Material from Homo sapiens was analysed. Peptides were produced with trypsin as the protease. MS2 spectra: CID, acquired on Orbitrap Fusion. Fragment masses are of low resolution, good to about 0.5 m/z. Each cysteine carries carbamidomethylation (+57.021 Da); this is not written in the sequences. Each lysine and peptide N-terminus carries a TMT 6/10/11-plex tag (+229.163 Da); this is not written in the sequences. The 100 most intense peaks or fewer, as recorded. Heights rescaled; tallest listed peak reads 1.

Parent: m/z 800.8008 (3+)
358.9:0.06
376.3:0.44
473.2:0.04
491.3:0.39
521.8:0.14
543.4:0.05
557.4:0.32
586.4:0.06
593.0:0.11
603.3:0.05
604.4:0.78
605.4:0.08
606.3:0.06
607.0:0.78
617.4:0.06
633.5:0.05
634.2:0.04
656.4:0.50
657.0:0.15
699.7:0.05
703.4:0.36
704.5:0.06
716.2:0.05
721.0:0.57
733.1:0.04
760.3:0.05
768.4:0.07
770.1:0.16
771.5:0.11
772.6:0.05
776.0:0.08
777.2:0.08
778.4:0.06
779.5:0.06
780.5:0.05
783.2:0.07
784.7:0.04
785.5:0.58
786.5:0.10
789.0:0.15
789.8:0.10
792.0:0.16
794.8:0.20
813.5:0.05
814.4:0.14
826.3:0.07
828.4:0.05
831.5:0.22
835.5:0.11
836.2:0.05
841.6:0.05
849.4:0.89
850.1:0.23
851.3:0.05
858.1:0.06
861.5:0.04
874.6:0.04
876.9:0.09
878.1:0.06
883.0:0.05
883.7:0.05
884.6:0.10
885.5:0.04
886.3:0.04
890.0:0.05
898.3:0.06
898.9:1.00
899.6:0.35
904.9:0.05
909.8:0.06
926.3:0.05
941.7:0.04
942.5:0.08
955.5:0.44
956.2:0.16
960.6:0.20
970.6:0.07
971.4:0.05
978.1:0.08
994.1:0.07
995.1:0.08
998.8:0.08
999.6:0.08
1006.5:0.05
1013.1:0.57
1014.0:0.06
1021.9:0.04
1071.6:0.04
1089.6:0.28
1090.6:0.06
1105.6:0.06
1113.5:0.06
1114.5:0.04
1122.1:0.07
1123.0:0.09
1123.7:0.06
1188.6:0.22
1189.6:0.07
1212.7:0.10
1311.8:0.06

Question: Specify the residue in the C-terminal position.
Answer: That is lysine (K).

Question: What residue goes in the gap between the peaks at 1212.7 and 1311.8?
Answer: gap=99.1; residue=valine (V); residue mass=99.1

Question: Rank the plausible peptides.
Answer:
* KEPTQAVVEEQVLDK (prob. 99%)

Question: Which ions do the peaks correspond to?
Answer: 898.9 (b12²⁺), 849.4 (b11²⁺), 604.4 (y3), 607.0 (b7²⁺), 785.5 (a3 or b10²⁺), 721.0 (b9²⁺), 1013.1 (b14²⁺), 656.4 (b8²⁺), 955.5 (b13²⁺), 376.3 (y1), 491.3 (y2), 703.4 (y4), 557.4 (b6²⁺), 1089.6 (y7), 1188.6 (y8), 831.5 (y5), 960.6 (y6), 521.8 (b5²⁺), 814.4 (y5-NH3), 1212.7 (b7), 942.5 (y6-H2O), 605.4 (y3 iso1), 1189.6 (y8 iso1), 1090.6 (y7 iso1), 704.5 (y4 iso1), 1311.8 (b8), 473.2 (y2-H2O)

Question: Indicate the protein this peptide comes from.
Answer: Band 4.1-like protein 2 (EPB41L2, O43491), residues 100 to 114.

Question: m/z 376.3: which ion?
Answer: m/z 376.3 is labelled y1, which refers to the last residue (K), charge 1+.

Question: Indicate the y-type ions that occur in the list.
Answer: y1, y2, y3, y4, y5, y6, y7 and y8.